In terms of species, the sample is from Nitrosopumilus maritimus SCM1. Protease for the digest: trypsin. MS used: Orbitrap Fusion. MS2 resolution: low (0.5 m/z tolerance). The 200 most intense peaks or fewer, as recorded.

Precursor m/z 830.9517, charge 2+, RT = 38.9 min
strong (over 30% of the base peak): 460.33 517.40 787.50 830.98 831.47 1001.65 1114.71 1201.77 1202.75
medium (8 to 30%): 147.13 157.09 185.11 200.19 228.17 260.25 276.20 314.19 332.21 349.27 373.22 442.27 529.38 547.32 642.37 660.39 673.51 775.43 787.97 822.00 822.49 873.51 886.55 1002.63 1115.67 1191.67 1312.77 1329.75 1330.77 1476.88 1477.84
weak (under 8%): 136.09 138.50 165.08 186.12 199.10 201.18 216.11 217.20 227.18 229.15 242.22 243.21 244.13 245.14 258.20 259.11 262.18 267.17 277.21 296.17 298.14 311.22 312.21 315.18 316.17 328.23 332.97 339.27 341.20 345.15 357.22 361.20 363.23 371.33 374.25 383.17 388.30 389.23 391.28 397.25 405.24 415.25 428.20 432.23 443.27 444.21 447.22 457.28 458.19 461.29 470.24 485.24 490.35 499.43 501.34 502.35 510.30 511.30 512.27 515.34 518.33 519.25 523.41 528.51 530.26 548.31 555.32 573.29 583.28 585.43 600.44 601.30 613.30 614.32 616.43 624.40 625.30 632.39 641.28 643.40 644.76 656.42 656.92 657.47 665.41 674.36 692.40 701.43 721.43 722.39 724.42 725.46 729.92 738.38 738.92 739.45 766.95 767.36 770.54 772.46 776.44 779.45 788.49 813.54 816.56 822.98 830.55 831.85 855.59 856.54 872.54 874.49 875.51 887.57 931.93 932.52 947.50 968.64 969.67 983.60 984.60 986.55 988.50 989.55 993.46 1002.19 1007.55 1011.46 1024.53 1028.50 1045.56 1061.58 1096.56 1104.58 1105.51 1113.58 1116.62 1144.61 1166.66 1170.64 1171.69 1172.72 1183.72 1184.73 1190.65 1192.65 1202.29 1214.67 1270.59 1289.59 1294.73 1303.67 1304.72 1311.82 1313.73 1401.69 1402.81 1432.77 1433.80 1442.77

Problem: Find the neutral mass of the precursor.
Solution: 1659.889 Da, obtained as 2 × (m/z − 1.00728).

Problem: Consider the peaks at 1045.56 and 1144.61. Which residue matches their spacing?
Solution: Measured gap 99.05 versus residue mass 99.07: a match to valine (V).

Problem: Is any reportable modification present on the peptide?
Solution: Negative.

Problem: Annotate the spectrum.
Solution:
mz,ion
147.13,y1
260.25,y2
373.22,y3
460.33,y4
517.40,y5
616.43,y6
673.51,y7
787.50,y8
886.55,y9
1001.65,y10
1114.71,y11
1201.77,y12
1329.75,y13
1476.88,y14
185.11,b2
332.21,b3
547.32,b5
660.39,b6
775.43,b7
988.50,b9
1045.56,b10
1144.61,b11
1401.69,b14
242.22,y2-H2O
243.21,y2-NH3
499.43,y5-H2O
770.54,y8-NH3
983.60,y10-H2O
984.60,y10-NH3
1311.82,y13-H2O
1312.77,y13-NH3
314.19,b3-H2O
442.27,b4-H2O
529.38,b5-H2O
642.37,b6-H2O
1028.50,b10-NH3
157.09,a2
632.39,a6
822.00,parent-H2O^2+
374.25,y3 iso1
461.29,y4 iso1
518.33,y5 iso1
548.31,b5 iso1
674.36,y7 iso1
776.44,b7 iso1
887.57,y9 iso1
1115.67,y11 iso1
1313.73,y13-NH3 iso1
1330.77,y13 iso1
1402.81,b14 iso1
1477.84,y14 iso1

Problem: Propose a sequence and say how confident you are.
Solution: SPFQSIDVNGVGSLIK, very high